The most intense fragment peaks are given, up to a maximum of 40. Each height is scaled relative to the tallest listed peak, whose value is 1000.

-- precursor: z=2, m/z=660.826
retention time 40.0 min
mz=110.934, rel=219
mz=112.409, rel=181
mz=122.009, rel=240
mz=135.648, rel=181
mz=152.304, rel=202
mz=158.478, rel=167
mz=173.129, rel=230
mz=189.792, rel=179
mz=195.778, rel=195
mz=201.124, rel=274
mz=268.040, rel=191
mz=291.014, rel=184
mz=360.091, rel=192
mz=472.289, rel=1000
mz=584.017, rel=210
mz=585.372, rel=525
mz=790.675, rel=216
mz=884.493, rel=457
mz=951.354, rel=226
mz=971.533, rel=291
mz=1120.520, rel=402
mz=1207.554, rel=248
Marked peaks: {"173.129": "a2", "201.124": "b2", "472.289": "y4", "585.372": "y5", "884.493": "y8", "971.533": "y9", "1120.520": "y10", "1207.554": "y11"}
Proposed peptide: ISC[Methylthio]SGNQLPTVR
Conf.: 99%
Elemental formula: C53H93N17O18S2; Calculated monoisotopic mass: 1319.6326 Da; Bonds covered: 6 of 11; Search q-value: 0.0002; Observed mass: 1319.637 Da; Residues the ladder does not order: G5-Q7, P9-R12

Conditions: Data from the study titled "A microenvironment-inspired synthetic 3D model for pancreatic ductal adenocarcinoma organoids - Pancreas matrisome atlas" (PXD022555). Organism(s): Mus musculus. Sample details: strain: C57BL/6; material: pancreas; health: normal; extract: extracellular matrix proteins. Cleavage enzyme: trypsin. Mass spectrometer used: Q Exactive HF-X.